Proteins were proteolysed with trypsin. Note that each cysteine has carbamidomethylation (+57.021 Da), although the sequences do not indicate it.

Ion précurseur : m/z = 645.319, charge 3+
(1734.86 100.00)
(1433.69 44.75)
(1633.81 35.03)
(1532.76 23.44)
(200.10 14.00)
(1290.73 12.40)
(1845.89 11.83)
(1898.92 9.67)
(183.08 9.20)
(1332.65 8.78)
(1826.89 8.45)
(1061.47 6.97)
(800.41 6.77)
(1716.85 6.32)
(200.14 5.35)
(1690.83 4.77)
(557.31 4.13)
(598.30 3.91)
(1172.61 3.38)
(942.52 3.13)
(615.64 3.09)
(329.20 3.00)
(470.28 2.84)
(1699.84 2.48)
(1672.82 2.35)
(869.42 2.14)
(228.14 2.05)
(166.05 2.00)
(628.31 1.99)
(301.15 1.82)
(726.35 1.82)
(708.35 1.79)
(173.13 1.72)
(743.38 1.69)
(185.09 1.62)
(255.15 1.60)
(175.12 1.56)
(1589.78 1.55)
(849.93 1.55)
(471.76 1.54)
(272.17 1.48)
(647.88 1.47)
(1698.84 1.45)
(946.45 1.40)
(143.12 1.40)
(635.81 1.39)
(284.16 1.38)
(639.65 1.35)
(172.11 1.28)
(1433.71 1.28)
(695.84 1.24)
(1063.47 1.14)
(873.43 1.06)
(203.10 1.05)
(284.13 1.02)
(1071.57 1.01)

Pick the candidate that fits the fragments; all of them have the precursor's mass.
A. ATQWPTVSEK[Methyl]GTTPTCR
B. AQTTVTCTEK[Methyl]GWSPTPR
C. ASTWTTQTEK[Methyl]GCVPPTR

Candidate B, AQTTVTCTEK[Methyl]GWSPTPR.

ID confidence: fairly high, 90%
Identified fragments: a2+ at 172.11 | y1+ at 175.12 | b2-NH3+ at 183.08 | SP internal at 185.09 | b2+ at 200.10 | K[Methyl]G internal at 200.14 | TT internal at 203.10 | y2-NH3+ at 255.15 | y2+ at 272.17 | b3-NH3+ at 284.13 | b3+ at 301.15 | y4+ at 470.28 | y8++ at 471.76 | y5+ at 557.31 | parent-NH3+++ at 639.65 | y12-H2O++ at 708.35 | y6+ at 743.38 | y7+ at 800.41 | y8+ at 942.52 | y9+ at 1071.57 | y10+ at 1172.61 | y11+ at 1332.65 | y12+ at 1433.69 | y13+ at 1532.76 | y14+ at 1633.81 | y15-H2O+ at 1716.85 | y15+ at 1734.86 | y16-NH3+ at 1845.89